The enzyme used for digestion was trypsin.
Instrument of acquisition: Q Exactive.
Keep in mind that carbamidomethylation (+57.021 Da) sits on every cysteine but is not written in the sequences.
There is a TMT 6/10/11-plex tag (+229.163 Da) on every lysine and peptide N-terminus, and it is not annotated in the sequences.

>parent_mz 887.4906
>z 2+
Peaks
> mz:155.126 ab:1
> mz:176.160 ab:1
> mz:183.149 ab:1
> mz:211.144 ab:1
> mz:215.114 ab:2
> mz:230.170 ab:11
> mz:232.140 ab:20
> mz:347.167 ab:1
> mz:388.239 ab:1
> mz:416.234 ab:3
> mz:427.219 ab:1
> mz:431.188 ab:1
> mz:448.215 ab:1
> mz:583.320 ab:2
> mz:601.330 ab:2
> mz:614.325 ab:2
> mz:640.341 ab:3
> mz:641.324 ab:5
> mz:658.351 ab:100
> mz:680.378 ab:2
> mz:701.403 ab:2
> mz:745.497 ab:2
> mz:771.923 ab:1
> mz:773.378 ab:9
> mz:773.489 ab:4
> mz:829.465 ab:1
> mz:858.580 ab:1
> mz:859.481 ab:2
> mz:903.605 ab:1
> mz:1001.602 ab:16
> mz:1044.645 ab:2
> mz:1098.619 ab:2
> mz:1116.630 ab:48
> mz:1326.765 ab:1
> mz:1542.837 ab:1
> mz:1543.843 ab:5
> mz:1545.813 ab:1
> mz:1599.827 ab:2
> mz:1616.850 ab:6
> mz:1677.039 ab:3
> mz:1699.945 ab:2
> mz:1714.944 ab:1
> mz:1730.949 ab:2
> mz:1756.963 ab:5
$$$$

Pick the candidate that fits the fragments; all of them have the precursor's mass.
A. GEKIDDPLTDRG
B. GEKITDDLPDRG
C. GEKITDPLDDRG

Answer: A
Counting the matched b and y ions gives 12 for A, 6 for B and 6 for C.

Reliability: 0.99
Annotated peaks: 232.140: y2 +RG, 347.167: y3 +D, 448.215: y4 +T, 658.351: y6 +PL, 773.378: y7 +D, 416.234: b2 +GE, 773.489: b3 +K, 1001.602: b5 +ID, 1116.630: b6 +D, 1326.765: b8 +PL, 1542.837: b10 +TD, 771.923: b10^2, 215.114: y2-NH3, 431.188: y4-NH3, 640.341: y6-H2O, 641.324: y6-NH3, 1098.619: b6-H2O, 388.239: a2, 745.497: a3, 183.149: internal-PL-CO, 211.144: internal-PL, 427.219: internal-DPLT, 583.320: internal-PLTDR, 701.403: internal-KIDD, 230.170: tag ion